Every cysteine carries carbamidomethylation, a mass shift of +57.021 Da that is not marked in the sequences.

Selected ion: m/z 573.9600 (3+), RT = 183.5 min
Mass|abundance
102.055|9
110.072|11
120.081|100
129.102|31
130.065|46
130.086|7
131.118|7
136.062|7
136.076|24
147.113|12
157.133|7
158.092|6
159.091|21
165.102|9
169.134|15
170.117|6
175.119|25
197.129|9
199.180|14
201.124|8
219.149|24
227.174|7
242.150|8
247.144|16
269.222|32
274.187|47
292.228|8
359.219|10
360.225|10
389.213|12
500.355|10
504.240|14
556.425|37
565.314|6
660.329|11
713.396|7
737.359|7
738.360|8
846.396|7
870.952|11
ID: FVLINWTGEGVN(+0.98)DVR - 0.99
PTMs: deamidation on N12 | Formula: C78H118N20O24 | From protein: Drebrin-like protein (DBNL, Q9UJU6) | Protein positions: 79-93 | Protein's organism: Homo sapiens | Order taken from the database: F1-V2, I4-T7, G8-E9, G10-V11
Matched peaks: imm E = 102.055, imm F = 120.081, y1-NH3 = 158.092, imm W = 159.091, y1 = 175.119, int. LI-CO = 199.180, a2 = 219.149, int. LI = 227.174, b2 = 247.144, y2 = 274.187, b3 = 360.225, y3 = 389.213, y4 = 504.240, y6 = 660.329, y8 = 846.396

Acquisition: Sample source (organism): Homo sapiens. Primary PBMCs stimulated and dexamethasone-treated; nuclear proteins extracted and fractionated into four fractions; shotgun LC-MS/MS on a Q Exactive. The sample: material: peripheral blood mononuclear cells; treatment: inflammatory stimulation plus dexamethasone; extract: nuclear proteins; method: Q Exactive LC-MS/MS. Protein digestion was performed with trypsin. Tandem mass spectra were obtained by HCD.